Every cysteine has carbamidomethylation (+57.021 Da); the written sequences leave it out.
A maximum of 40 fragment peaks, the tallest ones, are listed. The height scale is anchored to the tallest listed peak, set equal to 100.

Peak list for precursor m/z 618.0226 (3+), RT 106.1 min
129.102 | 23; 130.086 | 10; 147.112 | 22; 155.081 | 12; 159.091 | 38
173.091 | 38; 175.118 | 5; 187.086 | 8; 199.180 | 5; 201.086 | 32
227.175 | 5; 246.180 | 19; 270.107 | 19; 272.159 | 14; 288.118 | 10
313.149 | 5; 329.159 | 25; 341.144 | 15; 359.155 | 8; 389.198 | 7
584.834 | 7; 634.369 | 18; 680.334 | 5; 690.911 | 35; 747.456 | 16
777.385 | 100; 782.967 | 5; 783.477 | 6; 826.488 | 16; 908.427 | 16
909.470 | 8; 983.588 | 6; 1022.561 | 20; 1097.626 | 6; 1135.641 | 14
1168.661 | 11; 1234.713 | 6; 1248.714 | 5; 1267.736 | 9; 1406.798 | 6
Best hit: AESAIIVANPREEIIVK
P(correct): 99%
Competing matches: none
PTMs: none; Molecular formula: C82H142N22O26; Mass error: -0.3 ppm; Matched intensity: 55%; Backbone bonds with an ion: 10 of 16
Peak identities:
| m/z | ion |
|---|---|
| 147.11 | y(1) |
| 246.18 | y(2) |
| 983.59 | y(8) |
| 1097.63 | y(9) |
| 1168.66 | y(10) |
| 584.83 | y(10)^2 |
| 1267.74 | y(11) |
| 634.37 | y(11)^2 |
| 690.91 | y(12)^2 |
| 747.46 | y(13)^2 |
| 782.97 | y(14)^2 |
| 826.49 | y(15)^2 |
| 201.09 | b(2) |
| 288.12 | b(3) |
| 359.16 | b(4) |
| 129.10 | y(1)-18 |
| 130.09 | y(1)-17 |
| 270.11 | b(3)-18 |
| 341.14 | b(4)-18 |
| 173.09 | a(2) |
| 199.18 | int. II-28 |
| 227.18 | int. II |
| 272.16 | int. SAI |

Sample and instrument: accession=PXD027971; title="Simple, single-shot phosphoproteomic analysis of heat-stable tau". Species listed for the study: Macaca mulatta and Rattus norvegicus. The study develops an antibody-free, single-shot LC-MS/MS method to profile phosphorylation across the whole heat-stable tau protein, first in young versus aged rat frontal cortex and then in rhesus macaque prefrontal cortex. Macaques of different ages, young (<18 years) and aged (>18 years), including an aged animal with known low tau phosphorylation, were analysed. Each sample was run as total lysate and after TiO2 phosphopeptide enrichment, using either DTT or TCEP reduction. Sample details: material: dorsolateral prefrontal cortex; time: 19.5 years of age; age group: aged, low tau phosphorylation; extract: heat-stable fraction, total lysate (unenriched). The enzyme used for digestion was trypsin. Recorded on Q Exactive.